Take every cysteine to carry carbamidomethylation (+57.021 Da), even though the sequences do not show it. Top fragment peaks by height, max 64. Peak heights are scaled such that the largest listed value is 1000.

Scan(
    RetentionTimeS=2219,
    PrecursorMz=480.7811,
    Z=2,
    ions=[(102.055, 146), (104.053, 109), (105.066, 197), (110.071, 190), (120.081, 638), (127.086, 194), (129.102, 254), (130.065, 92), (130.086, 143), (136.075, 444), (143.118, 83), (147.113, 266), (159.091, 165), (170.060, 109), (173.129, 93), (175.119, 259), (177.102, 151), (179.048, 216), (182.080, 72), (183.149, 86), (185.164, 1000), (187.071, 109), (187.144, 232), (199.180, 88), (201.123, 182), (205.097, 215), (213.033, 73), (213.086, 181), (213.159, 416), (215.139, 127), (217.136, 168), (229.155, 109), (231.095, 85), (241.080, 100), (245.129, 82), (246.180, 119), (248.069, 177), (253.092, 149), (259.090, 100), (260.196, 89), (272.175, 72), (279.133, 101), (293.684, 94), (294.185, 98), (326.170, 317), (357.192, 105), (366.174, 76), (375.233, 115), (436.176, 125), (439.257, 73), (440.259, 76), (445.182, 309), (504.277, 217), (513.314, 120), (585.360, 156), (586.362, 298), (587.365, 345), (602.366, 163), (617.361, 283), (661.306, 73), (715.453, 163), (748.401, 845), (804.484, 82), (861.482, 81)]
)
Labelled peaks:
mz,ion
175.119,y(1) +R
375.233,y(3) +LS
504.277,y(4) +E
617.361,y(5) +L
748.401,y(6) +M
861.482,y(7) +I
213.159,b(2) +VI
185.164,a(2)
102.055,imm(E)
104.053,imm(M)
Proposed peptide: VIMLELSR, near certain, 99%
PTMs: none
Chemical formula: C42H77N11O12S
Explained intensity: 29%
Backbone bonds with an ion: 6 of 7

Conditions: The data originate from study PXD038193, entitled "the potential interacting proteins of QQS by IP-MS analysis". Derived from Arabidopsis thaliana. Proteins were proteolysed with trypsin. How were the spectra acquired? On LTQ, using HCD.